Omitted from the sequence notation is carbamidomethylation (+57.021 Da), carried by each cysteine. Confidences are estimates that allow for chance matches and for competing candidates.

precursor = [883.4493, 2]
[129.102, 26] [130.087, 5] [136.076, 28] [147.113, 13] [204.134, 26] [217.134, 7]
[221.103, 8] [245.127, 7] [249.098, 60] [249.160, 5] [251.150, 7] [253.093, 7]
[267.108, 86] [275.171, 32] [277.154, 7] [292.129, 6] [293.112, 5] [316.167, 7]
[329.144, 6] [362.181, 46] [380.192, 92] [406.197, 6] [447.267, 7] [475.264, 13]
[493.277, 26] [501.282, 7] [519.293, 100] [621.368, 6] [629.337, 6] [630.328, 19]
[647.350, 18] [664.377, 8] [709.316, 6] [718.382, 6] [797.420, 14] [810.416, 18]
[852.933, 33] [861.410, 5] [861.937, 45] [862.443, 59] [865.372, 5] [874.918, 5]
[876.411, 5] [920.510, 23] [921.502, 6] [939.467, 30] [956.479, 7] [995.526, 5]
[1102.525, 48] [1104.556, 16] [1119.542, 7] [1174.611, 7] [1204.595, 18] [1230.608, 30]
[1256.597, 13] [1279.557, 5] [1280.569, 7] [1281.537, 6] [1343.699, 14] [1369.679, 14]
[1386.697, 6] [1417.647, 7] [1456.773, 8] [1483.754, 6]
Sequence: EHLLK(+43.01)YEYQPFAGK [very high, 99%]
Modifications: carbamylation on K5 | Molecular formula: C83H120N20O23 | Monoisotopic mass: 1764.8835 Da | Share of listed intensity explained: 63% | Bonds covered: 10 of 13 | Observed mass: 1764.884 Da | Residues whose order the peaks leave open: E1-H2, Y6-E7, P10-F11
Matched peaks: 519.293 [y5], 380.192 [b3], 267.108 [b2], 249.098 [b2-18], 1102.525 [y9], 362.181 [b3-18], 275.171 [y3], 136.076 [Imm-Y], 129.102 [y1-18], 204.134 [y2], 493.277 [b4], 630.328 [y6-17], 810.416 [y7], 647.350 [y6], 1369.679 [y11-17], 1256.597 [y10-17], 475.264 [b4-18], 147.113 [y1], 664.377 [b5], 316.167 [int(PFA)], 251.150 [int(HL)], 1119.542 [b8], 217.134 [int(PF-28)], 245.127 [int(PF)], 956.479 [b7], 1386.697 [y11], 292.129 [int(YQ)], 130.087 [y1-17], 293.112 [int(YE)]

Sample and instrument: The sample material stems from Homo sapiens. Experimental condition: strain: LoVo. Protein cleavage by trypsin. Fragmentation = HCD.